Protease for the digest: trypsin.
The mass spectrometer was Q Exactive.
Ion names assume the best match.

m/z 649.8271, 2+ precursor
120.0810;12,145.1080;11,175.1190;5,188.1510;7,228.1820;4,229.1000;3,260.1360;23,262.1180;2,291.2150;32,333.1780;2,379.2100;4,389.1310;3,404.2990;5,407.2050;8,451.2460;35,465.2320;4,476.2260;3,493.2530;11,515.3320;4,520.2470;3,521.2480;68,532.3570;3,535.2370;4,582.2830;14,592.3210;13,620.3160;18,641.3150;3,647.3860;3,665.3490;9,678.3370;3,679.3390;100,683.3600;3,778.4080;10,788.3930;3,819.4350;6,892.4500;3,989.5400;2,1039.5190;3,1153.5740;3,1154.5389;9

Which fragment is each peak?
y1 +K[iTRAQ4plex] 291.2150 | y2 +C[Carbamidomethyl] 451.2460 | y3 +M 582.2830 | y4 +P 679.3390 | y5 +V 778.4080 | y6 +N 892.4500 | y7 +F 1039.5190 | b1 +[iTRAQ4plex]-N[Deamidated] 260.1360 | b2 +F 407.2050 | b3 +N 521.2480 | b4 +V 620.3160 | a2 379.2100 | a3 493.2530 | a4 592.3210 | precursor-NH3++ 641.3150 | PM internal 229.1000 | FN internal 262.1180 | PMC[Carbamidomethyl] internal 389.1310 | immonium F 120.0810 | tag ion 145.1080

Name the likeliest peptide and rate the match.
[iTRAQ4plex]-N[Deamidated]FNVPMC[Carbamidomethyl]K[iTRAQ4plex], 99%

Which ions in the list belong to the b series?
b1, b2, b3 and b4.

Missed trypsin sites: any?
Missed cleavages: none.

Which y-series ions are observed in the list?
y1, y2, y3, y4, y5, y6 and y7.